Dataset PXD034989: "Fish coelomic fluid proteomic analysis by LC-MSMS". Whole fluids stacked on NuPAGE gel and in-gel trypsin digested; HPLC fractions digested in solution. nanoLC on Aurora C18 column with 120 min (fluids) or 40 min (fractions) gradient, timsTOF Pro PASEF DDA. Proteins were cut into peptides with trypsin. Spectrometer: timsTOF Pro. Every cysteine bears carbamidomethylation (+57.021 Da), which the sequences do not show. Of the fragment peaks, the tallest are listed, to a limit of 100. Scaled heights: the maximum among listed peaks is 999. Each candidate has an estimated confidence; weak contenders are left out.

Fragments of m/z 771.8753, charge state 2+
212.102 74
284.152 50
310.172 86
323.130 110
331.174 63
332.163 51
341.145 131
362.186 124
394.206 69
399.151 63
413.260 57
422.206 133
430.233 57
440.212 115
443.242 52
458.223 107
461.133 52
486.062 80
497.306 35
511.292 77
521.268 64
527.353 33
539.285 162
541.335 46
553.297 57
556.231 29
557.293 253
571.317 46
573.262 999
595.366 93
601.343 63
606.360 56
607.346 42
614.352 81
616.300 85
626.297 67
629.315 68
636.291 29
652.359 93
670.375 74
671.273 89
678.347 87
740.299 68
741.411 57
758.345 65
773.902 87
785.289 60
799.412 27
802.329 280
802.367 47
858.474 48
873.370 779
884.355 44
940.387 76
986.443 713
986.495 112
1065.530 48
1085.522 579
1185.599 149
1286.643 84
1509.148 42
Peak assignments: {"573.262": "y5", "802.329": "y7", "873.370": "y8", "986.443": "y9", "1085.522": "y10", "458.223": "b5", "557.293": "b6", "670.375": "b7", "741.411": "b8", "556.231": "y5-NH3", "341.145": "b4-H2O", "440.212": "b5-H2O", "539.285": "b6-H2O", "652.359": "b7-H2O", "399.151": "int. DPDA"}
Rank 1: EGATVVLANDPDADR - very likely
Mods: none; Chemical formula: C63H103N19O26; Calculated mass: 1541.7322 Da; Precursor mass error: +2.5 ppm; Intensity explained: 59%; Measured neutral mass: 1541.736 Da